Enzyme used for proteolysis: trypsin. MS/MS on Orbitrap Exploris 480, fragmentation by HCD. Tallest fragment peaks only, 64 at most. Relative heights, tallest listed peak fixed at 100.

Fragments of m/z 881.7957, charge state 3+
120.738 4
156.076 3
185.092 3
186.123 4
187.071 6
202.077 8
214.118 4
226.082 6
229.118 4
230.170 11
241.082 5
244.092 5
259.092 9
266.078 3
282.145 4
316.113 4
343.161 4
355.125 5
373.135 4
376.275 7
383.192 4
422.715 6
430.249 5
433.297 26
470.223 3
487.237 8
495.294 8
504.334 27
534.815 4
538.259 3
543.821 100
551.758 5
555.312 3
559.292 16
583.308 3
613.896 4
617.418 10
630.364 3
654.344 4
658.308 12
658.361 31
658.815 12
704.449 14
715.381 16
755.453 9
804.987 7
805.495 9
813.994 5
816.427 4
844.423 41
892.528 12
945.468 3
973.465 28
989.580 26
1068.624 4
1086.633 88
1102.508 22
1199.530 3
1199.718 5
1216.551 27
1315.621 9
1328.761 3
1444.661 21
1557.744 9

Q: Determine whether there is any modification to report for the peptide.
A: Affirmative: a TMT 6/10/11-plex tag on the N-terminus and a TMT 6/10/11-plex tag on K21.

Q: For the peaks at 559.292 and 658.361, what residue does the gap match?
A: Observed 99.069, residue mass 99.068, matched to valine (V).

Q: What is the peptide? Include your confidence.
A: (+229.16)-AEEVGEEENVELPPSTSLAGK(+229.16)
Probability correct: 0.99

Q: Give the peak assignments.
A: y1 376.275 | y2 433.297 | y3 504.334 | y4 617.418 | y5 704.449 | y6 805.495 | y7 892.528 | y8 989.580 | y8²⁺ 495.294 | y9 1086.633 | y9²⁺ 543.821 | y10 1199.718 | y11 1328.761 | b2 430.249 | b3 559.292 | b4 658.361 | b5 715.381 | b6 844.423 | b7 973.465 | b8 1102.508 | b9 1216.551 | b10 1315.621 | b11 1444.661 | b12 1557.744 | y9-H2O 1068.624 | y9-H2O²⁺ 534.815 | b9-NH3 1199.530 | a4 630.364 | a6 816.427 | a7 945.468 | internal-PS 185.092 | internal-NV-CO 186.123 | internal-GE 187.071 | internal-NV 214.118 | internal-EN-H2O 226.082 | internal-EV 229.118 | internal-EE-H2O 241.082 | internal-EN 244.092 | internal-EE 259.092 | internal-PPS 282.145 | internal-GEE 316.113 | internal-ENV 343.161 | internal-EEN-H2O 355.125 | internal-EEN 373.135 | internal-PPST 383.192 | internal-PPSTS 470.223 | internal-PPSTSL 583.308 | whole tag 230.170

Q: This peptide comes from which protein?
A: Type VI secretion system contractile sheath protein TssC (AOB46_20800, A0A0N0IU16, Chryseobacterium indologenes), residues 258 to 278 (other genes whose proteins hold it: 5).

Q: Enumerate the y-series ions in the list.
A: y1, y2, y3, y4, y5, y6, y7, y8, y9, y10 and y11.

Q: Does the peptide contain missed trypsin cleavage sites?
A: The peptide contains none.

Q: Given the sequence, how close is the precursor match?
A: The mass error is -1.5 ppm, as the calculated m/z is 881.7970.